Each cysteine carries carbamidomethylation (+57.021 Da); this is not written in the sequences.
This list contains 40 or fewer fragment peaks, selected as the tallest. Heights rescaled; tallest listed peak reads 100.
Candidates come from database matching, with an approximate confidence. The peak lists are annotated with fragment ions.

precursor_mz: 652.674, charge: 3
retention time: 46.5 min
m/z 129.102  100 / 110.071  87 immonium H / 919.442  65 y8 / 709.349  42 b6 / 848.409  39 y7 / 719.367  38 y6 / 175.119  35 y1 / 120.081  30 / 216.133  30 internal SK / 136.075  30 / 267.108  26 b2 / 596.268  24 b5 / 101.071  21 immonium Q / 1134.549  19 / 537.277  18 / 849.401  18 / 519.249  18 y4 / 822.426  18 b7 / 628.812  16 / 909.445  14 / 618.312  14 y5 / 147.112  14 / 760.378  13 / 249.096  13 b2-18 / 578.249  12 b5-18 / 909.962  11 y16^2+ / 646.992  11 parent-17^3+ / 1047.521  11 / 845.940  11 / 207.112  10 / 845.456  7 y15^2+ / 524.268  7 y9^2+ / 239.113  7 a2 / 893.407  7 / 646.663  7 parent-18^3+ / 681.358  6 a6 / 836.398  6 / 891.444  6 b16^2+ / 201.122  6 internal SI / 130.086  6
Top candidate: HEESILLSKAETVTQDR, probability 99%
PTMs: none; Share of listed intensity explained: 63%; Source protein: Protein SPATA31F3 (SPATA31F3, A6NFA0); Organism: Homo sapiens; Observed mass: 1955.000 Da

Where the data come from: The sample originates from Homo sapiens. Sample conditions: material: ejaculated spermatozoa. Proteolysis was carried out with trypsin. The spectra were recorded with HCD fragmentation.